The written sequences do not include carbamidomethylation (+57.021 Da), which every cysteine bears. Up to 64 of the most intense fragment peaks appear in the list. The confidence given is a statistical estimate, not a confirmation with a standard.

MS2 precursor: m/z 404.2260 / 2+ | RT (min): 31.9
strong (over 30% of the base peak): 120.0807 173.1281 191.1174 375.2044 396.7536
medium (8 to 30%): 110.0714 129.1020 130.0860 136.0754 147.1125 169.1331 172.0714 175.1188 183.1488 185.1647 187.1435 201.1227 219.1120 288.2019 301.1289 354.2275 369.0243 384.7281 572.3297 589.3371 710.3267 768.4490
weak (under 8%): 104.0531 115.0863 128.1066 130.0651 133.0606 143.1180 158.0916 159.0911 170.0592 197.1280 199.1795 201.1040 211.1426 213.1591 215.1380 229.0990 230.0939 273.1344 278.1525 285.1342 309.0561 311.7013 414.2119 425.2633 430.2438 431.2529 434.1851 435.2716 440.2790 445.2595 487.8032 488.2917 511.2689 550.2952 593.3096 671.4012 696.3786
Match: AFTLPMK
Estimated confidence: 99%
Modified residues: none
Theoretical neutral mass: 806.4360 Da
Intensity explained: 36%
Bond coverage: 5 of 6
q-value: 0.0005
Observed mass: 806.437 Da
Residues whose order the peaks leave open: A1-F2
Assignments: y1 (147.1125), y2 (278.1525), y3 (375.2044), y4 (488.2917), y5 (589.3371), b2 (219.1120), y1-H2O (129.1020), y1-NH3 (130.0860), b2-H2O (201.1040), a2 (191.1174), M immonium (104.0531), F immonium (120.0807)

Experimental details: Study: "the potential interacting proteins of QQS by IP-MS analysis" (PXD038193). The sample is from Arabidopsis thaliana. Sample details: material: anthers; time: flower stage 12-15; genotype: QQS overexpression (35S:QQS-Flag); extract: anti-FLAG immunoprecipitation. The digest was prepared with trypsin. MS2 spectra: HCD, acquired on LTQ.